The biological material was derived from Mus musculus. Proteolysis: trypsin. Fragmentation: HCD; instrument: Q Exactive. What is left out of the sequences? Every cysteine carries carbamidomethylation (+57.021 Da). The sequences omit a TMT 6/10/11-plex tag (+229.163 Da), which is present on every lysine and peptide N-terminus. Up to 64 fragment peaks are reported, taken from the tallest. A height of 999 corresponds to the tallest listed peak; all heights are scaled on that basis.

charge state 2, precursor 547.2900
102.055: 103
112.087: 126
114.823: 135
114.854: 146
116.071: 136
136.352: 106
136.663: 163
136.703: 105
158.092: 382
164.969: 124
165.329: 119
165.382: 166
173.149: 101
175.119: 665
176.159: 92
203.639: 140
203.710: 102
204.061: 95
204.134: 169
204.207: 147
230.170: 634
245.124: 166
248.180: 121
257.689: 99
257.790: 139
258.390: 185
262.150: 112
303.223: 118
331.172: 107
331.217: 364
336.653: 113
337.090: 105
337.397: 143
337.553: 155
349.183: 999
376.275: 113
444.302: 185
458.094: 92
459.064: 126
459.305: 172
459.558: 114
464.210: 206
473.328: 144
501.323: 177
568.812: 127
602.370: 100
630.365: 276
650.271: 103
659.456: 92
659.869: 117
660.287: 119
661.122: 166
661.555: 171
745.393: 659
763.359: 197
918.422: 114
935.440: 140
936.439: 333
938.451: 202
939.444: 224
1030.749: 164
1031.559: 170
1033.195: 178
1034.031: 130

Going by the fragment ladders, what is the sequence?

The precursor appears at m/z 547.2900 with charge 2+; its neutral mass is 1092.565 Da.

y series | from C-terminus | start H2O + H+ (19.018):
y1 175.119: +156.101 = R
y2 262.150: +87.031 = S
y3 349.183: +87.033 = S
y4 464.210: +115.027 = D
y(n) 650.271: +186.061 = a gap (could be W, or A + D, or E + G, in either order)
y(n) 763.359: +113.088 = L/I
What remains between the final y ion and the whole peptide (MH+)? 330.21 = T with the terminal +229.16

b-ion ladder, read starting at the N-terminus, from a single proton (1.007):
b1 331.217: +330.210 = T with the terminal +229.16
b2 444.302: +113.085 = L/I
b3 501.323: +57.021 = G
b4 630.365: +129.042 = E
b5 745.393: +115.028 = D
Remainder from the last b ion to MH+ minus water: 330.17 = a stretch of undetermined residues

For the matched peptide, TLGEDSSR, the calculated mass is 1092.561 Da. The steps do not tell L from I, so the letters chosen there are not shown by the ladders.

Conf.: 99%
Fragment ions: 102.055 (imm E) | 112.087 (imm R-NH3) | 158.092 (y1-NH3) | 175.119 (y1) | 230.170 (whole tag) | 245.124 (y2-NH3) | 262.150 (y2) | 303.223 (a1) | 331.172 (y3-H2O) | 331.217 (b1) | 349.183 (y3) | 444.302 (b2) | 464.210 (y4) | 473.328 (a3) | 501.323 (b3) | 602.370 (a4) | 630.365 (b4) | 650.271 (y6) | 745.393 (b5) | 763.359 (y7)